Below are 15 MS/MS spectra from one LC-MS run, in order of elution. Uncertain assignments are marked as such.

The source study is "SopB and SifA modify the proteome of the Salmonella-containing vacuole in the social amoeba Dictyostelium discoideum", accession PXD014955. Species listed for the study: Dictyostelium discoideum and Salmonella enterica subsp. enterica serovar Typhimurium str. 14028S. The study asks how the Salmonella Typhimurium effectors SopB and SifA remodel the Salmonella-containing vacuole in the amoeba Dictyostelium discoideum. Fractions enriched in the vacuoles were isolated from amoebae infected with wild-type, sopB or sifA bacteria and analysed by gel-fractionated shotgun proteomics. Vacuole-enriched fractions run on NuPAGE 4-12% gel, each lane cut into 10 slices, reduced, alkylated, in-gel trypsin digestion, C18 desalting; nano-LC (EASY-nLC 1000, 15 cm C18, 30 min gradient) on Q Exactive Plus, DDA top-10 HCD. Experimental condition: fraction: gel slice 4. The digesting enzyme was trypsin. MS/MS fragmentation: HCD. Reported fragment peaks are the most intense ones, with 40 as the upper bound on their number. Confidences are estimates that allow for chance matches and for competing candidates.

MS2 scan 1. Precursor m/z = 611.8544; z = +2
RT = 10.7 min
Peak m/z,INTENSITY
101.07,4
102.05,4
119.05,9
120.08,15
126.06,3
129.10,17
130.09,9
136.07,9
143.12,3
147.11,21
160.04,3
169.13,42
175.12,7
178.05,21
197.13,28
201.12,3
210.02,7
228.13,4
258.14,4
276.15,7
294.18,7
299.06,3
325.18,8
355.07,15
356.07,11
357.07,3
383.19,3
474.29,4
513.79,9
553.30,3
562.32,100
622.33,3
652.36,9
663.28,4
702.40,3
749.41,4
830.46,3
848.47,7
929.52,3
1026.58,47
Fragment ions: 147.11: y1 | 276.15: y2 | 474.29: y4 | 702.40: y6 | 830.46: y7 | 929.52: y8 | 1026.58: y9 | 513.79: y9²⁺ | 562.32: y10²⁺ | 197.13: b2 | 294.18: b3 | 749.41: b7 | 848.47: b8 | 129.10: y1-H2O | 130.09: y1-NH3 | 258.14: y2-H2O | 169.13: a2 | 228.13: int(VQ) | 325.18: int(PVQ) | 652.36: int(PVQVEV) | 101.07: imm Q | 102.05: imm E
Ranked matches:
- VPPVQVEVVEK - 99%
Precursor error: -2.2 ppm
Termini: one end was not made by the enzyme

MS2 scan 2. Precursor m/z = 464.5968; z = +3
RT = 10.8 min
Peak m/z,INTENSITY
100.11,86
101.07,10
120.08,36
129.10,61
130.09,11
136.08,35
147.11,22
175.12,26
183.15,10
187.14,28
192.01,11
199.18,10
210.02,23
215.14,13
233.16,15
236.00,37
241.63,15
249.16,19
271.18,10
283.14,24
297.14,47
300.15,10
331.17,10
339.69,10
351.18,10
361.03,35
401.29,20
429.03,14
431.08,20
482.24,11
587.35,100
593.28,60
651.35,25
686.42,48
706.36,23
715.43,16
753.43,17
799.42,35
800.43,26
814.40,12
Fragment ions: 175.12: y1 | 401.29: y3 | 587.35: y5 | 686.42: y6 | 351.18: b3 | 593.28: b5 | 297.14: b5²⁺ | 706.36: b6 | 271.18: y2-NH3 | 129.10: a2 | 300.15: int(GEI) | 101.07: imm Q
Ranked matches:
- VGH(cam)NQLVGEIIR - 40%
- (cam)-VGHNQLVGEIIR - 30%
The peaks do not settle the modification site.

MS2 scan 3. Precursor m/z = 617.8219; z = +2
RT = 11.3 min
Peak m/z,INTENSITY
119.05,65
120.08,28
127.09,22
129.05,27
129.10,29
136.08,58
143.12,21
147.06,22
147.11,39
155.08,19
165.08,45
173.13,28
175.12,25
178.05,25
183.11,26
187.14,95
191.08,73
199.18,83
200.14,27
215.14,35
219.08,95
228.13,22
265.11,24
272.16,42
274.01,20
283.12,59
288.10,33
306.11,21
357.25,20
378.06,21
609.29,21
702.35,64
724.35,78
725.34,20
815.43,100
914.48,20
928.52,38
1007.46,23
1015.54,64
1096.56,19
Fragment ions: 175.12: y1 | 702.35: y6 | 815.43: y7 | 928.52: y8 | 1015.54: y9 | 219.08: b2 | 306.11: b3 | 155.08: b2-CH4SO | 288.10: b3-H2O | 191.08: a2 | 272.16: int(ASI)
Ranked matches:
- M(ox)ASILNNELGR isolated at M+1 - 90%

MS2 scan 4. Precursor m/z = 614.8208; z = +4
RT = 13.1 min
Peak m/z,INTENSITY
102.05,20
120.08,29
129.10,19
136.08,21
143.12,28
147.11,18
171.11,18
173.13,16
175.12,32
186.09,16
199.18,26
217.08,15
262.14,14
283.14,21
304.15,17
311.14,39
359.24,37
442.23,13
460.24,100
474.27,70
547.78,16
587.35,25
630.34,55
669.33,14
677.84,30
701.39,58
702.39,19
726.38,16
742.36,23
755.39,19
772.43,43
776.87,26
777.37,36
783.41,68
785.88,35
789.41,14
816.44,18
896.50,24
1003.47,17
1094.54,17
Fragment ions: 175.12: y1 | 359.24: y3 | 474.27: y4 | 587.35: y5 | 701.39: y6 | 772.43: y7 | 217.08: b2 | 789.41: b7 | 677.84: b13²⁺ | 742.36: b14²⁺ | 785.88: b15²⁺ | 755.39: y7-NH3 | 669.33: b13-NH3²⁺ | 776.87: b15-H2O²⁺ | 777.37: b15-NH3²⁺ | 186.09: int(NA) | 102.05: imm E
Ranked matches:
- DTPHKPLPPNAGEESIANIDAIR isolated at M+1 - 99%

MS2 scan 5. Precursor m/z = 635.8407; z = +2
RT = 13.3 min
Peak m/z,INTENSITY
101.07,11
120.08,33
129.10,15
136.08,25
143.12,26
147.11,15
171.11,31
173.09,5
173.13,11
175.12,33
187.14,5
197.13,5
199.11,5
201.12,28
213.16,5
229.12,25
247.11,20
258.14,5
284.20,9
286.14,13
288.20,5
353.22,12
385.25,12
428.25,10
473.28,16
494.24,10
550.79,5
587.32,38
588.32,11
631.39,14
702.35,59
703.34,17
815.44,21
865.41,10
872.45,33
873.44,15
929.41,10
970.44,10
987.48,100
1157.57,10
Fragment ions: 175.12: y1 | 288.20: y2 | 473.28: y4 | 587.32: y5 | 702.35: y6 | 815.44: y7 | 872.45: y8 | 987.48: y9 | 494.24: y9²⁺ | 550.79: y10²⁺ | 171.11: b2 | 284.20: b3 | 143.12: a2 | 201.12: int(LN(deam)-CO) | 229.12: int(LN(deam)) | 286.14: int(GLN(deam)) | 101.07: imm Q
Ranked matches:
- LGLN(deam)GIDNGQIR - 90%
Precursor error: -0.7 ppm

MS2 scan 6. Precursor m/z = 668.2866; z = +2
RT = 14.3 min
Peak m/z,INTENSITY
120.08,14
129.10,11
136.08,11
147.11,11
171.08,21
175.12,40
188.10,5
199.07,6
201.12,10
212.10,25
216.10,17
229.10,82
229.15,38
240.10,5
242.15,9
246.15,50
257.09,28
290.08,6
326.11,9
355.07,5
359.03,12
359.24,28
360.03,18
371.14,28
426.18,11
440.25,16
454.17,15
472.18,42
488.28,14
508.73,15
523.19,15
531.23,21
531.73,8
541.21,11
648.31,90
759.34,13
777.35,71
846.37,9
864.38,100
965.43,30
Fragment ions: 175.12: y1 | 246.15: y2 | 359.24: y3 | 488.28: y4 | 648.31: y5 | 777.35: y6 | 864.38: y7 | 965.43: y8 | 257.09: b2 | 371.14: b3 | 472.18: b4 | 759.34: y6-H2O | 846.37: y7-H2O | 531.23: y9-H2O²⁺ | 531.73: y9-NH3²⁺ | 454.17: b4-H2O | 541.21: b5-H2O | 229.10: a2 | 188.10: int(NT-CO) | 216.10: int(NT) | 290.08: int(EC(cam))
Ranked matches:
- C(pyrocam)LNTSEC(cam)EIAR - 75%

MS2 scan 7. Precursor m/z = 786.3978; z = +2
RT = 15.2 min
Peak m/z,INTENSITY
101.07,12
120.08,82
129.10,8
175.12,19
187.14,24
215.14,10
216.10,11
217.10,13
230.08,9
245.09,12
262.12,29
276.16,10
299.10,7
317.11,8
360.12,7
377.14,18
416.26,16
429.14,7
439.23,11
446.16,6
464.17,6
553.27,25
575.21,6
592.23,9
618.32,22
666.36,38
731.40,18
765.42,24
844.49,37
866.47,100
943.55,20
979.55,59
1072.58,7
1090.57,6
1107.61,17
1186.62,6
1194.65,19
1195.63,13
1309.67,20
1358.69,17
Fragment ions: 175.12: y1 | 276.16: y2 | 439.23: y3 | 553.27: y4 | 666.36: y5 | 765.42: y6 | 866.47: y7 | 979.55: y8 | 1107.61: y9 | 1194.65: y10 | 1309.67: y11 | 262.12: b2 | 377.14: b3 | 464.17: b4 | 592.23: b5 | 245.09: b2-NH3 | 360.12: b3-NH3 | 446.16: b4-H2O | 575.21: b5-NH3 | 187.14: int(IT-CO) | 215.14: int(IT) | 216.10: int(SQ) | 230.08: int(ND) | 299.10: int(NDS-H2O) | 317.11: int(NDS) | 101.07: imm Q | 120.08: imm F
Ranked matches:
- FNDSQITVLNYTR isolated at M+1 - 99%

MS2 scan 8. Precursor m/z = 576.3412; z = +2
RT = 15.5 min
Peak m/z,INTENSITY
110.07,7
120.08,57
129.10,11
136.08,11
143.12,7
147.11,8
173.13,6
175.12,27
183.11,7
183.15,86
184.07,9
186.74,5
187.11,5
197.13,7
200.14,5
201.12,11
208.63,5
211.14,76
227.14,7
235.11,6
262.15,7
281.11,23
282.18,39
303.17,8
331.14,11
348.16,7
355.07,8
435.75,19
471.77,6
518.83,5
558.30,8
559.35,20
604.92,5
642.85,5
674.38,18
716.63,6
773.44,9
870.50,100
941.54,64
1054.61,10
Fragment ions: 175.12: y1 | 262.15: y2 | 559.35: y5 | 674.38: y6 | 773.44: y7 | 870.50: y8 | 435.75: y8²⁺ | 941.54: y9 | 1054.61: y10 | 211.14: b2 | 282.18: b3 | 183.15: a2 | 173.13: int(LS-CO) | 183.11: int(LS-H2O) | 197.13: int(PV) | 201.12: int(LS)
Ranked matches:
- PIAPVDAILSR - 99%
Precursor error: -2.7 ppm
Termini: one end was not made by the enzyme

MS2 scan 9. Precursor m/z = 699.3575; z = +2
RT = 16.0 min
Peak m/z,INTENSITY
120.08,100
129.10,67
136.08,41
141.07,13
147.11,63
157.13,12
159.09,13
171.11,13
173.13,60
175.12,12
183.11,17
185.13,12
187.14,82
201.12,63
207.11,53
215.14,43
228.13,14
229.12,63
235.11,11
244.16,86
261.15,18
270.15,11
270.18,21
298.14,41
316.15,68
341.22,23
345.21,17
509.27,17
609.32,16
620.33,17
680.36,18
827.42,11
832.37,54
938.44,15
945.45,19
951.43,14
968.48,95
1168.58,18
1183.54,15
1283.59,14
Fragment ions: 147.11: y1 | 244.16: y2 | 345.21: y3 | 620.33: y5 | 968.48: y8 | 1168.58: y10 | 1283.59: y11 | 229.12: b2 | 316.15: b3 | 129.10: y1-H2O | 951.43: y8-NH3 | 298.14: b3-H2O | 201.12: a2 | 120.08: imm F
Ranked matches:
- LDSLSNFQFTPK isolated at M+1 - 99%

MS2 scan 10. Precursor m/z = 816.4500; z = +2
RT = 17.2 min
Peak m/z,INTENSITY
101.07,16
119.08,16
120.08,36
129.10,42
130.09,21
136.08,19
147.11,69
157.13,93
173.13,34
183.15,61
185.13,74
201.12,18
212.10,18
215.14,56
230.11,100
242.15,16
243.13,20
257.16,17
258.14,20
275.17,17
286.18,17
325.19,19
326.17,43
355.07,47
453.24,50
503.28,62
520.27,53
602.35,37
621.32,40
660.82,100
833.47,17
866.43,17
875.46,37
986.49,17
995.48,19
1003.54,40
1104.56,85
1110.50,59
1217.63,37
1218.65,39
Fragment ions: 147.11: y1 | 275.17: y2 | 503.28: y4 | 602.35: y5 | 875.46: y7 | 1003.54: y8 | 1104.56: y9 | 1217.63: y10 | 185.13: b2 | 286.18: b3 | 129.10: y1-H2O | 130.09: y1-NH3 | 257.16: y2-H2O | 258.14: y2-NH3 | 986.49: y8-NH3 | 157.13: a2 | 101.07: imm Q | 1218.65: y10 isotope
Ranked matches:
- AITQLTQC(cam)IVDLQK isolated at M+1 - 99%

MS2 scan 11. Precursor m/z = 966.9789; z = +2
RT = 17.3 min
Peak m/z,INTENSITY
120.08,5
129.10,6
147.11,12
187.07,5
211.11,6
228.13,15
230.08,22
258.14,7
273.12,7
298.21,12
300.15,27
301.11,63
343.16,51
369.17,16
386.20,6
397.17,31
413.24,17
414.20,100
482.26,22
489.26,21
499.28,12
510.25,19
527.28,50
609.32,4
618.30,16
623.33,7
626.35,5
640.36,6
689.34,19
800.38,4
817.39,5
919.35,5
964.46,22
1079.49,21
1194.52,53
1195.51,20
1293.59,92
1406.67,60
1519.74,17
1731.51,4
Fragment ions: 147.11: y1 | 489.26: y4 | 618.30: y5 | 689.34: y6 | 817.39: y7 | 964.46: y8 | 1079.49: y9 | 1194.52: y10 | 1293.59: y11 | 1406.67: y12 | 1519.74: y13 | 228.13: b2 | 343.16: b3 | 414.20: b4 | 527.28: b5 | 640.36: b6 | 129.10: y1-H2O | 258.14: y2-H2O | 800.38: y7-NH3 | 211.11: b2-NH3 | 397.17: b4-NH3 | 510.25: b5-NH3 | 623.33: b6-NH3 | 386.20: a4 | 499.28: a5 | 187.07: int(DA) | 230.08: int(ND) | 298.21: int(ALI) | 300.15: int(DAL) | 301.11: int(NDA) | 413.24: int(DALI) | 120.08: imm F
Ranked matches:
- INDALIVDDFQAENVEK - 99%
Precursor error: -2.3 ppm
Termini: one end was not made by the enzyme

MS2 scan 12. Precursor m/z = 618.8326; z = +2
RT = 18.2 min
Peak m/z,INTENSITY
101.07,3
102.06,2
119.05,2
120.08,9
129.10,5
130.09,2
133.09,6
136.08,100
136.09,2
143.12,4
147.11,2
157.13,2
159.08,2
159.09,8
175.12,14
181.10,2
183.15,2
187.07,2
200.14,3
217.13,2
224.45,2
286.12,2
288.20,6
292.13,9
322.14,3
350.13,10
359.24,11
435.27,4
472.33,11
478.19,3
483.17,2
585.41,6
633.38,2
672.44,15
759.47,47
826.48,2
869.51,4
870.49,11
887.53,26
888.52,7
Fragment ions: 175.12: y1 | 288.20: y2 | 359.24: y3 | 472.33: y4 | 585.41: y5 | 672.44: y6 | 759.47: y7 | 887.53: y8 | 187.07: b2 | 350.13: b3 | 478.19: b4 | 869.51: y8-H2O | 870.49: y8-NH3 | 435.27: y8-H2O²⁺ | 159.08: a2 | 322.14: a3 | 292.13: int(YQ) | 101.07: imm Q | 136.08: imm Y
Ranked matches:
- (fo)-SAYQSSLLALR - 75%
- S(fo)AYQSSLLALR - 10%
The peaks do not settle the modification site.

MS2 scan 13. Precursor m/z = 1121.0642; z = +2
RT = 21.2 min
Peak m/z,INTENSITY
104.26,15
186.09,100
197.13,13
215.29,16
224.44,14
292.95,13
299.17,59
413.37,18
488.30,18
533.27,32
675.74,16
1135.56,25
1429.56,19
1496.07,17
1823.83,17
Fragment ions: 533.27: y5 | 1135.56: y10 | 186.09: b2 | 299.17: b3
Ranked matches:
- ANILTSYDNINEFLVNNSAK isolated at M+1 - 60%

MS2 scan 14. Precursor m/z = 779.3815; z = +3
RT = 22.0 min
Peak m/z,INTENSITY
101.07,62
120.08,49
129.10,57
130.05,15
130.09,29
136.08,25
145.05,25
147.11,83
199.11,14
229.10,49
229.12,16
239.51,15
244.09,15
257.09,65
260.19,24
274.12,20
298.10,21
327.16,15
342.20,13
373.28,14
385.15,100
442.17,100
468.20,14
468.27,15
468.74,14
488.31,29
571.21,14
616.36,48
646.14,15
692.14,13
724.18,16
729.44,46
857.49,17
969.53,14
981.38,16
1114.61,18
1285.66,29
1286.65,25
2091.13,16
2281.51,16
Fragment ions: 147.11: y1 | 260.19: y2 | 373.28: y3 | 488.31: y4 | 616.36: y5 | 729.44: y6 | 857.49: y7 | 1114.61: y9 | 1285.66: y11 | 274.12: b2 | 129.10: y1-H2O | 130.09: y1-NH3 | 385.15: b3-NH3 | 442.17: b4-NH3 | 571.21: b5-NH3 | 229.12: int(DL) | 244.09: int(NE) | 342.20: int(DLL) | 101.07: imm Q
Ranked matches:
- C(cam)LQGESSSSLGNEQQLQDLLK isolated at M+2 - 99%

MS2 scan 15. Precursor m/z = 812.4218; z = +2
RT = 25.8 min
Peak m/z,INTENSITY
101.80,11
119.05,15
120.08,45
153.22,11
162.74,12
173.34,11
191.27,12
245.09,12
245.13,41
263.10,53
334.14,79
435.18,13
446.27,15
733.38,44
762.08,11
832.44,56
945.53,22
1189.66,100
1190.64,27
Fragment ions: 446.27: y4 | 733.38: y7 | 832.44: y8 | 945.53: y9 | 1189.66: y11 | 263.10: b2 | 334.14: b3 | 435.18: b4 | 245.13: y2-NH3 | 245.09: b2-H2O | 120.08: imm F
Ranked matches:
- (fo)-SFATPFLVATDIASR - 85%
Precursor error: -0.8 ppm